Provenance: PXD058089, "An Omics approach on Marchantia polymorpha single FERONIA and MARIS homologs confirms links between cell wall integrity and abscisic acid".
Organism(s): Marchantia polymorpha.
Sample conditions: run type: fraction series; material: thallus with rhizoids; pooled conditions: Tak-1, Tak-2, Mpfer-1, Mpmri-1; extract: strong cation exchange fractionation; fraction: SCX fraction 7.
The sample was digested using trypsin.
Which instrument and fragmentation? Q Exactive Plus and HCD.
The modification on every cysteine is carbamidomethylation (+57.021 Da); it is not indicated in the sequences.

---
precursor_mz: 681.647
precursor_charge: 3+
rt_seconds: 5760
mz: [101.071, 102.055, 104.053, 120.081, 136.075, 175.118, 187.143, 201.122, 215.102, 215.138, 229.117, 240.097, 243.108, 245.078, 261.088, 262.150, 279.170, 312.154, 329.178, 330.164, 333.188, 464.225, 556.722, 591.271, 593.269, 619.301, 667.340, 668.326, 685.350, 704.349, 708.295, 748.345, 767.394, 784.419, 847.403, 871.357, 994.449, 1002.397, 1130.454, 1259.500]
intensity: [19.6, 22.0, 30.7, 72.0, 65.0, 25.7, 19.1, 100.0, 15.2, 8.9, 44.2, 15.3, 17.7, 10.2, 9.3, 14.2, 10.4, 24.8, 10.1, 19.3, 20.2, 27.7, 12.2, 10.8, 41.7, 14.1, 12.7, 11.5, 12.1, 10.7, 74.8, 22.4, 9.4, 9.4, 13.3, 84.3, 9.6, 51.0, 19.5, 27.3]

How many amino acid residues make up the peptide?
Peptide length = 18 residues.

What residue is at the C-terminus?
The residue is arginine (R).

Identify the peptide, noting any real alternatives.
DITLNGAVEQMYDEMASR (confidence 90%)

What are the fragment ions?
{"y1": 175.118, "y2": 262.150, "y3": 333.188, "y4": 464.225, "y5": 593.269, "y6": 708.295, "y7": 871.357, "y8": 1002.397, "y9": 1130.454, "y10": 1259.500, "b2": 229.117, "b3": 330.164, "b7": 685.350, "b8": 784.419, "y9-H2O²⁺": 556.722, "b3-H2O": 312.154, "b7-H2O": 667.340, "b7-NH3": 668.326, "b8-NH3": 767.394, "a2": 201.122, "internal-IT-CO": 187.143, "internal-IT": 215.138, "internal-NGA": 243.108, "internal-DE": 245.078, "internal-EM": 261.088, "internal-TLN": 329.178, "imm. Q": 101.071, "imm. E": 102.055, "imm. M": 104.053, "imm. Y": 136.075}